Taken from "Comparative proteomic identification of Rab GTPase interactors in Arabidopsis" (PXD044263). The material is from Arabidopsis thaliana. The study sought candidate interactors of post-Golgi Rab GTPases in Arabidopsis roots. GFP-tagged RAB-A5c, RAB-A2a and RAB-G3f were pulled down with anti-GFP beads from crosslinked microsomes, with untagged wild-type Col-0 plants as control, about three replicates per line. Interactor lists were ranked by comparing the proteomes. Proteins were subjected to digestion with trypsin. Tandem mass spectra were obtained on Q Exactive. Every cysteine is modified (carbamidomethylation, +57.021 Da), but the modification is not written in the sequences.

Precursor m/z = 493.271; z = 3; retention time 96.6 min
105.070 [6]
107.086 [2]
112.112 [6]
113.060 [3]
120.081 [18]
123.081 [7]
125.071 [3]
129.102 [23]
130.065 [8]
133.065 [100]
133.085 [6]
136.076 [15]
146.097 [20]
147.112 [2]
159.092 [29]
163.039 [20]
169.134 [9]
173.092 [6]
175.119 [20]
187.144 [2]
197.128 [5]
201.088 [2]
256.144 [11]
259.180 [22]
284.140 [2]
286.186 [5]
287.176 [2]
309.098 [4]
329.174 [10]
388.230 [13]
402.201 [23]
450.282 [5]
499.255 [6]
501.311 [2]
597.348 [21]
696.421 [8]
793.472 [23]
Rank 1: (+26.02)-LFDPWPVFFKR
Reliability: good, 90%
Bonds covered: 8 of 10
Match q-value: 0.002
Measured neutral mass: 1476.791 Da
Order taken from the database: L1-F2, F9-K10
Matched peaks:
159.092: W immonium
793.472: y6
402.201: b3
259.180: a2
597.348: y4
175.119: y1
120.081: F immonium
256.144: internal-PW-CO
169.134: internal-PV-CO
696.421: y5
112.112: a1
499.255: b4
450.282: y3
197.128: internal-PV
286.186: y2-NH3
287.176: b2
284.140: internal-PW